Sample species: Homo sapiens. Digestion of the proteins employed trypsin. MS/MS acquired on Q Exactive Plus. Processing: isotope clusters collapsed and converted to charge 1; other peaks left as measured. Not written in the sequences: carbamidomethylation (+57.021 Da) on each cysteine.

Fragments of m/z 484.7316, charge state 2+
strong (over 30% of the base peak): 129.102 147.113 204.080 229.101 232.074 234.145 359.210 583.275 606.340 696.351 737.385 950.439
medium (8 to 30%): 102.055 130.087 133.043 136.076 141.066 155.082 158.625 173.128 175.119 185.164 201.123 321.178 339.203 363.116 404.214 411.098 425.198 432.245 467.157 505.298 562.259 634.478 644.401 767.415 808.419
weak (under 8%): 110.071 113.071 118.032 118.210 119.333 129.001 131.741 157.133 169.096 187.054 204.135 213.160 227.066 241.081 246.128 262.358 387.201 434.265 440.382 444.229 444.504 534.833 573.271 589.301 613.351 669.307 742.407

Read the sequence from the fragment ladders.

In neutral form, the 2+ precursor at m/z 484.7316 has a mass of 967.449 Da.

Starting from water plus a proton (19.018), the y series reads from the C-terminus:
y1 147.113: +128.095 = K
y2 234.145: +87.032 = S
y3 321.178: +87.033 = S
y4 434.265: +113.087 = L/I
y5 505.298: +71.033 = A
y6 606.340: +101.042 = T
y7 737.385: +131.045 = M
y8 808.419: +71.034 = A
Whole peptide (MH+) minus the last y ion: 160.04 = C(+57.02)

Beginning at a proton (1.007), read the b ions from the N-terminus:
b2 232.074: +231.067 = perhaps A + C(+57.02) (order unknown)
b3 363.116: +131.042 = M

CAMTALSSK, calculated mass 967.447 Da, is the peptide that was matched. These steps cannot tell L from I.

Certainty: high
Fragment assignments: 129.102 y1-H2O | 130.087 y1-NH3 | 133.043 a1 | 147.113 y1 | 204.080 a2 | 232.074 b2 | 234.145 y2 | 321.178 y3 | 363.116 b3 | 434.265 y4 | 505.298 y5 | 606.340 y6 | 737.385 y7 | 808.419 y8